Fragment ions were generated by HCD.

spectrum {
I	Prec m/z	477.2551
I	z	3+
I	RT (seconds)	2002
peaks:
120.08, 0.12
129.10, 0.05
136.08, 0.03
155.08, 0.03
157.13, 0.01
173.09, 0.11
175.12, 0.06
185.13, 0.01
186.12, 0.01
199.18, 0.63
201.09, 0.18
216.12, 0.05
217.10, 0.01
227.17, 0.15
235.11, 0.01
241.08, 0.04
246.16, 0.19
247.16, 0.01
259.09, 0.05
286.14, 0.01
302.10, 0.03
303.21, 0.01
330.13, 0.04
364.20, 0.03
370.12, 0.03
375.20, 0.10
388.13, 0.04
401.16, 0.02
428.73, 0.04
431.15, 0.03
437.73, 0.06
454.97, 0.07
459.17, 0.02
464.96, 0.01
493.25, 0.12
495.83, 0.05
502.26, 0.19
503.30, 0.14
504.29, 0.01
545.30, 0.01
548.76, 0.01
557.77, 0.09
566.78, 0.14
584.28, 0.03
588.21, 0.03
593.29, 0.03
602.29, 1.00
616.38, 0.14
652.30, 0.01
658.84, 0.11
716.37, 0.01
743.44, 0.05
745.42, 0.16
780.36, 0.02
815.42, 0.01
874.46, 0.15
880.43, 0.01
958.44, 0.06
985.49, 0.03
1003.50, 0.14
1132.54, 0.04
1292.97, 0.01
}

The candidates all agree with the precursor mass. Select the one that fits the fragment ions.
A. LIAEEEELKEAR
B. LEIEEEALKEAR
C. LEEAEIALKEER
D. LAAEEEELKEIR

The answer is A.

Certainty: 99%
Peaks accounted for: IA-CO internal (157.13); AE-CO internal (173.09); y_1 (175.12); IA internal (185.13); a_2 (199.18); AE internal (201.09); b_2 (227.17); EE-H2O internal (241.08); y_2 (246.16); EE internal (259.09); AEE internal (330.13); y_6-H2O 2+ (364.20); EEE-H2O internal (370.12); y_3 (375.20); EEE internal (388.13); y_7-H2O 2+ (428.73); y_7 2+ (437.73); AEEE internal (459.17); y_8-H2O 2+ (493.25); y_8 2+ (502.26); y_4 (503.30); y_9-H2O 2+ (557.77); y_9 2+ (566.78); y_10-H2O 2+ (593.29); y_10 2+ (602.29); y_5 (616.38); y_11 2+ (658.84); y_6 (745.42); y_7 (874.46); y_8-H2O (985.49); y_8 (1003.50); y_9 (1132.54)